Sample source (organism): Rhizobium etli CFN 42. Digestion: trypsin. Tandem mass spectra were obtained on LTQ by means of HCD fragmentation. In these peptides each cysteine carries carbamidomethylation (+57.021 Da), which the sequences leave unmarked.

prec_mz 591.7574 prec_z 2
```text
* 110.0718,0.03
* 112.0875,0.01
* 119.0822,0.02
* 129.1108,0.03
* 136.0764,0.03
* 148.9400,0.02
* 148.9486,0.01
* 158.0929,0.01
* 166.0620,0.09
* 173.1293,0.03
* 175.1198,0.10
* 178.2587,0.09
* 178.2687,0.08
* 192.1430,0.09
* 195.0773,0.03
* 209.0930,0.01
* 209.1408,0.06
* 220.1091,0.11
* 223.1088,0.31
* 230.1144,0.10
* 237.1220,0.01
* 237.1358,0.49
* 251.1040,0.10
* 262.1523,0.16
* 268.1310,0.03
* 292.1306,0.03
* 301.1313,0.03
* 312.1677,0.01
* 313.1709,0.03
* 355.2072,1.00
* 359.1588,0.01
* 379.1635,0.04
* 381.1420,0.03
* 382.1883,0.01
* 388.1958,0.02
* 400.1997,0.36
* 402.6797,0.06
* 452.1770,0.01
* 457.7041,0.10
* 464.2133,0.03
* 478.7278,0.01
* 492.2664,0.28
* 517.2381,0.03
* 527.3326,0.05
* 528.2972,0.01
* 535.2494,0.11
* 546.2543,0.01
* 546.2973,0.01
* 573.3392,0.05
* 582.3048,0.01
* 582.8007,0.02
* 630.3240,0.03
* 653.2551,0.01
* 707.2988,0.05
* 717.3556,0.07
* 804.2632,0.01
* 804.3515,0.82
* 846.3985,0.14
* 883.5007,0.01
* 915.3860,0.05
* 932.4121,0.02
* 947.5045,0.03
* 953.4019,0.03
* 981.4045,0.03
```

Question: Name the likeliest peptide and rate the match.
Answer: SYQPGDASDSR (prob. 0.99)

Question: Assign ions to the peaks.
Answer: Imm-R-NH3 112.0875, Imm-Y 136.0764, y1-NH3 158.0929, y1 175.1198, a2 223.1088, b2 251.1040, y2 262.1523, y5(2+) 268.1310, b3 379.1635, y8(2+) 402.6797, y9-H2O(2+) 457.7041, y4 464.2133, y5-H2O 517.2381, y5 535.2494, y7 707.2988, y8 804.3515, y9-NH3 915.3860, y9 932.4121

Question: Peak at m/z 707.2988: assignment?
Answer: m/z 707.2988 is identified as y7, representing the last 7 residues (GDASDSR), charge 1+.

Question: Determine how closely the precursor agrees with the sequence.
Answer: The error is +4.5 ppm, given a calculated m/z of 591.7547.

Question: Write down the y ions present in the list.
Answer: y1, y2, y4, y5, y7, y8 and y9.

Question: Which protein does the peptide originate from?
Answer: Hydrolase protein (RHE_PF00268, Q2JZ28), residues 65 to 75.